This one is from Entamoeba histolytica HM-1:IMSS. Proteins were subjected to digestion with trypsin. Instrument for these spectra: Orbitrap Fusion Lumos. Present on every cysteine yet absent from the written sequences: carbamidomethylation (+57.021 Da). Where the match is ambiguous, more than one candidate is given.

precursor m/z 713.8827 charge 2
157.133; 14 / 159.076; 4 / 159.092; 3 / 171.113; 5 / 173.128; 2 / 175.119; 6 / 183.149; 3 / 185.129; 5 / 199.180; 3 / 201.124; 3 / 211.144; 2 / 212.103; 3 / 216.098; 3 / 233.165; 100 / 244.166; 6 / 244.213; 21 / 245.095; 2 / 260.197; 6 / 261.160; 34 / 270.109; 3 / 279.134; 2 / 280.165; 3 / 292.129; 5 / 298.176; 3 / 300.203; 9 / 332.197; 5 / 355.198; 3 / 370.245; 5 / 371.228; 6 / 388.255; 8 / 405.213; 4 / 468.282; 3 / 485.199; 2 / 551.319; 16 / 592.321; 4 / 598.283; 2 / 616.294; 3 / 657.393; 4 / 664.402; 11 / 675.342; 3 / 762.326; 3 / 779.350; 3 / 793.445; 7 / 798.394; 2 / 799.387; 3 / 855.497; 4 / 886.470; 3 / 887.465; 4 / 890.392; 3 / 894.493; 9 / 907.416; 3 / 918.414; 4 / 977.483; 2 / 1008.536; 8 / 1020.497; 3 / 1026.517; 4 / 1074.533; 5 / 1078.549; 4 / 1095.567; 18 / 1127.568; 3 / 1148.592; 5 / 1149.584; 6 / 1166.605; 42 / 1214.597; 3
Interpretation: FIASNTELYQIK - 99%
PTMs: none
Calculated monoisotopic mass: 1425.7504 Da
Precursor error: +0.3 ppm
Explained intensity: 67%
Backbone bonds with an ion: 9 of 11
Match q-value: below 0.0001
Order not shown by the fragments: F1-I2, I11-K12
Peak identities:
260.20	y(2)
388.26	y(3)
551.32	y(4)
664.40	y(5)
793.45	y(6)
894.49	y(7)
1008.54	y(8)
1095.57	y(9)
1166.61	y(10)
261.16	b(2)
332.20	b(3)
370.25	y(3)-H2O
371.23	y(3)-NH3
1078.55	y(9)-NH3
1148.59	y(10)-H2O
1149.58	y(10)-NH3
233.17	a(2)
157.13	internal-IA-CO
159.08	internal-AS
185.13	internal-IA
216.10	internal-NT
292.13	internal-YQ
405.21	internal-LYQ